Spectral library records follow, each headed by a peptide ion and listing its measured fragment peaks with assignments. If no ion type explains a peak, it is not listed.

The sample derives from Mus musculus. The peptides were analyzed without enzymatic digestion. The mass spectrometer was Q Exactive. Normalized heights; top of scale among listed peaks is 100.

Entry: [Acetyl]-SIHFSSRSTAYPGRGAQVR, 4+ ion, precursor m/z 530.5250
102.055 (2) "a1+"; 110.072 (15) "immonium H"; 120.081 (5) "immonium F"; 130.050 (1) "b1+"; 136.075 (7) "immonium Y"
175.119 (2) "y1+"; 251.150 (1) "int IH"; 380.192 (3) "b3+"; 469.993 (3) "y17++++"; 626.321 (3) "y17+++"
788.397 (2) "y15-NH3++"; 823.451 (3) "y8-NH3+"; 840.478 (2) "y8+"; 1060.040 (7) "prec++"; 1074.572 (3) "y10+"
1175.626 (2) "y11+"; 1262.650 (3) "y12+"; 1488.774 (2) "y14-NH3+"; 1592.819 (21) "y15+"; 1739.890 (74) "y16+"
1858.924 (1) "y17-H2O+"; 1876.948 (100) "y17+"; 1990.022 (13) "y18+"; 2119.072 (93) "prec+"
Assignment confidence: firm, 99%

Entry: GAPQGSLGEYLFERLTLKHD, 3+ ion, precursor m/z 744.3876
101.070 (7) "a2+"; 102.055 (4) "immonium E"; 110.072 (12) "immonium H"; 120.081 (15) "immonium F"; 136.075 (14) "immonium Y"
171.112 (2) "int LG"; 173.128 (3) "int SL-CO"; 187.144 (2) "int LT-CO"; 201.123 (3) "int SL"; 215.139 (3) "int LT"
226.118 (11) "b3+"; 271.103 (14) "y2+"; 283.139 (2) "int PQG"; 399.201 (2) "y3+"; 939.490 (3) "y16++"
1003.520 (3) "y17++"; 1052.052 (2) "y18++"; 1434.782 (3) "y11+"; 1620.839 (9) "y13+"; 1733.922 (7) "y14+"
1820.960 (5) "y15+"; 1877.972 (33) "y16+"; 1988.018 (13) "y17-H2O+"; 2006.032 (10) "y17+"; 2086.063 (18) "y18-NH3+"
2103.076 (100) "y18+"
Assignment confidence: firm, 99%

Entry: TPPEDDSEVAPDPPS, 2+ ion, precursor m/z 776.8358
171.113 (3) "a2+"; 185.092 (2) "y2-H2O+"; 195.113 (3) "int PP"; 199.108 (3) "b2+"; 203.102 (26) "y2+"
213.087 (8) "int PD"; 282.145 (3) "y3-H2O+"; 300.155 (100) "y3+"; 310.139 (3) "int PDP"; 324.155 (4) "int PPE"
415.182 (2) "y4+"; 439.183 (5) "int PPED"; 457.153 (2) "int PEDD"; 512.236 (11) "y5+"; 540.230 (1) "b5+"
554.209 (5) "int PPEDD"; 583.271 (8) "y6+"; 637.251 (1) "b6-H2O+"; 641.240 (1) "int PPEDDS"; 655.254 (2) "b6+"
673.231 (1) "int PEDDSE"; 742.287 (1) "b7+"; 843.340 (2) "a8+"; 853.316 (3) "b8-H2O+"; 871.329 (6) "b8+"
952.386 (7) "b9-H2O+"; 970.399 (13) "b9+"; 1013.433 (2) "y10+"; 1023.425 (14) "b10-H2O+"; 1041.433 (18) "b10+"
1235.495 (1) "b12-H2O+"; 1253.512 (10) "b12+"
Assignment confidence: firm, 99%

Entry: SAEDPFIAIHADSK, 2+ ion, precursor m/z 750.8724
102.055 (9) "immonium E"; 110.071 (12) "immonium H"; 120.081 (15) "immonium F"; 129.102 (24) "y1-H2O+"; 131.081 (26) "a2+"
159.076 (33) "b2+"; 185.092 (3) "int DP-CO"; 213.086 (3) "int DP"; 227.065 (5) "int ED-H2O"; 234.144 (16) "y2+"
245.076 (12) "int ED"; 288.118 (9) "b3+"; 316.112 (6) "int AED"; 322.186 (3) "int AIH"; 324.127 (4) "int HAD"
349.169 (4) "y3+"; 358.211 (5) "int PFI"; 360.155 (4) "int DPF"; 385.134 (3) "b4-H2O+"; 403.145 (15) "b4+"
420.208 (7) "y4+"; 429.247 (5) "int PFIA"; 539.256 (3) "y5-H2O+"; 557.265 (25) "y5+"; 607.311 (5) "y11++"
647.266 (4) "b6+"; 670.352 (10) "y6+"; 679.387 (3) "int PFIAIH"; 741.386 (31) "y7+"; 760.344 (5) "b7+"
831.385 (5) "b8+"; 854.469 (16) "y8+"; 1001.537 (14) "y9+"; 1098.591 (100) "y10+"; 1213.616 (6) "y11+"
1342.648 (12) "y12+"
Assignment confidence: firm, 99%